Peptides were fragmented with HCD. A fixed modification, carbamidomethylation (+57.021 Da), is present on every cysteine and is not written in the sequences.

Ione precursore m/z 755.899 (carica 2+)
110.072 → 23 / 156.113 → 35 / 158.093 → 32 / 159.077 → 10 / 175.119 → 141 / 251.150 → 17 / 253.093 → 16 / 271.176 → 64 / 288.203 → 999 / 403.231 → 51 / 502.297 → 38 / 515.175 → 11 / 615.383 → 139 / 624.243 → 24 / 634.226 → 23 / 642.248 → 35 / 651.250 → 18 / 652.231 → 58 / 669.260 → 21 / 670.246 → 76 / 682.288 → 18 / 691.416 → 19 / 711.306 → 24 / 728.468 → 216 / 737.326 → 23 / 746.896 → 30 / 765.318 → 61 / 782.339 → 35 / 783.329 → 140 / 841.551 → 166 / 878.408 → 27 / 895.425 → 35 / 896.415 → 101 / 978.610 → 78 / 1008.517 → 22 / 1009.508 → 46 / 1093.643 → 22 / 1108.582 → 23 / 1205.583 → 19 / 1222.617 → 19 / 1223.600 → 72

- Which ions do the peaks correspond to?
  175.119 = y1 +R, 288.203 = y2 +L, 403.231 = y3 +D, 502.297 = y4 +V, 615.383 = y5 +L, 728.468 = y6 +I, 841.551 = y7 +L, 978.610 = y8 +H, 1093.643 = y9 +N[Deamidated], 159.077 = b2 +TG, 670.246 = b7, 783.329 = b8 +L, 896.415 = b9 +I, 1009.508 = b10 +L, 1223.600 = b12 +VD, 158.093 = y1-NH3, 271.176 = y2-NH3, 515.175 = b6-H2O, 652.231 = b7-H2O, 765.318 = b8-H2O, 878.408 = b9-H2O, 1205.583 = b12-H2O, 642.248 = a7, 746.896 = parent-H2O++, 251.150 = int. HL, 253.093 = int. N[Deamidated]H, 110.072 = immonium H

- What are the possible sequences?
  1. TGGSDN[Deamidated]HLILVDLR: confident, 99%

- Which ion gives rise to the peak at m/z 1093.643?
  The ion y9 gives the peak at m/z 1093.643; it corresponds to the last 9 residues (NHLILVDLR), charge 1+.

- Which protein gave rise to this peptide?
  Serine hydroxymethyltransferase, cytosolic (SHMT1, P34896), residues 351 to 364.